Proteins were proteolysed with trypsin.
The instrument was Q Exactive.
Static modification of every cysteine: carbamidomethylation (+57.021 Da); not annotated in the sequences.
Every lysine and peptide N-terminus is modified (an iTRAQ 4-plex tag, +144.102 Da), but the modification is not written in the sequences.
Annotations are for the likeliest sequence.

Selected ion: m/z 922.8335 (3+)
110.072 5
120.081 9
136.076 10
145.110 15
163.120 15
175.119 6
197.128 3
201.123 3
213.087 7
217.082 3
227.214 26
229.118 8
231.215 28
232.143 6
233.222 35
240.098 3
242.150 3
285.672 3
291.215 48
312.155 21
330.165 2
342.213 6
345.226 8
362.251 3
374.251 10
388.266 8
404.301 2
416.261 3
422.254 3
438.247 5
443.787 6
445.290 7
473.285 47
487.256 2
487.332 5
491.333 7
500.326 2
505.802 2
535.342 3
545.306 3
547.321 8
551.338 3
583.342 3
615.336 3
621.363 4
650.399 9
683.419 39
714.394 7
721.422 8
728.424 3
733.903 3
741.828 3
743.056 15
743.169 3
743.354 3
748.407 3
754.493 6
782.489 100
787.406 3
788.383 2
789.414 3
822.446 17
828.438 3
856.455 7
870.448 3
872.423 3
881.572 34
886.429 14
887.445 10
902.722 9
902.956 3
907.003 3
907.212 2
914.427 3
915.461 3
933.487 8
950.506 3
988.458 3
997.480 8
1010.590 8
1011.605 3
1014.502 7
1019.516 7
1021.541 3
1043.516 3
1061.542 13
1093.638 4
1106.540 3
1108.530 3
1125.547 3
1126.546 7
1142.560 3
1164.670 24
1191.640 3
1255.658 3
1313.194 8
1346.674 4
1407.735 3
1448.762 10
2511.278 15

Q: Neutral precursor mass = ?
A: Taking the proton mass 1.00728 off the m/z and then multiplying by 3 gives 2765.479 Da.

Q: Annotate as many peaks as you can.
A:
mz,ion
291.215,y1 +K
438.247,y2 +M(ox)
551.338,y3 +L
714.394,y4 +Y
886.429,y6 +GD
1014.502,y7 +Q
1142.560,y8 +Q
1255.658,y9 +I
828.438,y13²⁺
232.143,b1 +S
345.226,b2 +I
473.285,b3 +Q
683.419,b5 +PL
782.489,b6 +V
881.572,b7 +V
1010.590,b8 +E
374.251,y2-CH4SO
650.399,y4-CH4SO
822.446,y6-CH4SO
950.506,y7-CH4SO
997.480,y7-NH3
1125.547,y8-NH3
870.448,y14-NH3²⁺
1093.638,b9-H2O
1164.670,b10-H2O
445.290,a3
754.493,a6
201.123,internal-IS
217.082,internal-SE
229.118,internal-VE
242.150,internal-IQ
312.155,internal-VET-H2O
330.165,internal-VET
136.076,Imm-Y
145.110,intact tag

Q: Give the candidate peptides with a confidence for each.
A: {"SIQPLVVETAISEIQQGDYLM(ox)K": "very strong"}

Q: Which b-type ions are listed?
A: b1, b2, b3, b5, b6, b7 and b8.

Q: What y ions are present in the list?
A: y1, y2, y3, y4, y6, y7, y8, y9 and y13.